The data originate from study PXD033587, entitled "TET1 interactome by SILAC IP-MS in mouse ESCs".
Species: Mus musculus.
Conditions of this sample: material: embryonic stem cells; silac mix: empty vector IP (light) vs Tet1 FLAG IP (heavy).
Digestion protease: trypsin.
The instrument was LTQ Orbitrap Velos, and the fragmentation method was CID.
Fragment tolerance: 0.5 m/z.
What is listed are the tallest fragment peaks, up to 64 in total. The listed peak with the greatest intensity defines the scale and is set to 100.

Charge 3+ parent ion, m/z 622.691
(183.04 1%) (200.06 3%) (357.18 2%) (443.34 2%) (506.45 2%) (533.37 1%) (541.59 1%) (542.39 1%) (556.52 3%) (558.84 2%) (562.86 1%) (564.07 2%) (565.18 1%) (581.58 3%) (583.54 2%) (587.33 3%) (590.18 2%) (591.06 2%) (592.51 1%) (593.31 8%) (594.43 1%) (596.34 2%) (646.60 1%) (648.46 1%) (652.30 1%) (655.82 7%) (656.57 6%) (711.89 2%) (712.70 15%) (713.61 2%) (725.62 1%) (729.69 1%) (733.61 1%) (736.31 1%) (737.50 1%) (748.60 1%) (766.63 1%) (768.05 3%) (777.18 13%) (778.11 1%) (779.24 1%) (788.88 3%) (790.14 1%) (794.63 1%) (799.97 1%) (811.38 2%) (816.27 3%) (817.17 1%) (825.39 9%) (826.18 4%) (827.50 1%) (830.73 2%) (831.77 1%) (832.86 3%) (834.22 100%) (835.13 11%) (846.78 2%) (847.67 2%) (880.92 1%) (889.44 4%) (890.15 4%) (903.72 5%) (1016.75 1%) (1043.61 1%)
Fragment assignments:
m/z 506.45: y8++
m/z 655.82: y10++
m/z 712.70: y11++
m/z 777.18: y12++
m/z 834.22: y13++
m/z 200.06: b2
m/z 768.05: y12-H2O++
m/z 825.39: y13-H2O++ or y13-NH3++
Assignment: AQNELIWNIK[Label:13C(6)15N(2)]DELK[Label:13C(6)15N(2)]K[Label:13C(6)15N(2)] (0.99)
Elemental formula: C65[13C]18H136N16[15N]6O25 | Calculated monoisotopic mass: 1865.0473 Da | Share of listed intensity explained: 56% | Backbone bonds with an ion: 5 of 14 | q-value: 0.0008 | Protein match: Poly [ADP-ribose] polymerase 1 (Parp1, P11103) | Position in protein: 240-254 | Neutral mass: 1865.051 Da